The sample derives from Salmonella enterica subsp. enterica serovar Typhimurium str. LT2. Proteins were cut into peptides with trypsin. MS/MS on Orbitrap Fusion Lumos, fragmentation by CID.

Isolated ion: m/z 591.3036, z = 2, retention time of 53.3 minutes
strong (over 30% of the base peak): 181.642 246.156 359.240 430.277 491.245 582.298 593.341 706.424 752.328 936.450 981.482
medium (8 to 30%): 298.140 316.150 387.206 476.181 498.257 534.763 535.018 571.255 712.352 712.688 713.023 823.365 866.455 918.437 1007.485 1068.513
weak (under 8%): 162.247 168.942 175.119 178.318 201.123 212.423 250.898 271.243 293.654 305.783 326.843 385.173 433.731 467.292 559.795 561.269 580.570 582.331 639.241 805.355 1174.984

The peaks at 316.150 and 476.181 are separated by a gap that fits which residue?
The gap comes to 160.031. The residue that fits is cysteine (C) with carbamidomethylation, residue mass 160.031.

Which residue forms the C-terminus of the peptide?
R = arginine.

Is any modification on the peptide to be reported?
Yes, this peptide has carbamidomethylation on C4.

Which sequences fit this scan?
LSDC[Carbamidomethyl]LYALAR (prob. 99%)

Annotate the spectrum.
175.119: y1 +R | 246.156: y2 +A | 359.240: y3 +L | 430.277: y4 +A | 593.341: y5 +Y | 706.424: y6 +L | 866.455: y7 +C[Carbamidomethyl] | 433.731: y7^2 | 981.482: y8 +D | 491.245: y8^2 | 1068.513: y9 +S | 534.763: y9^2 | 201.123: b2 +LS | 316.150: b3 +D | 476.181: b4 +C[Carbamidomethyl] | 752.328: b6 +LY | 823.365: b7 +A | 936.450: b8 +L | 1007.485: b9 +A | 298.140: b3-H2O | 571.255: b5-H2O | 805.355: b7-H2O | 918.437: b8-H2O | 582.298: parent-H2O^2

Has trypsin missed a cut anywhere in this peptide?
Missed sites: 0.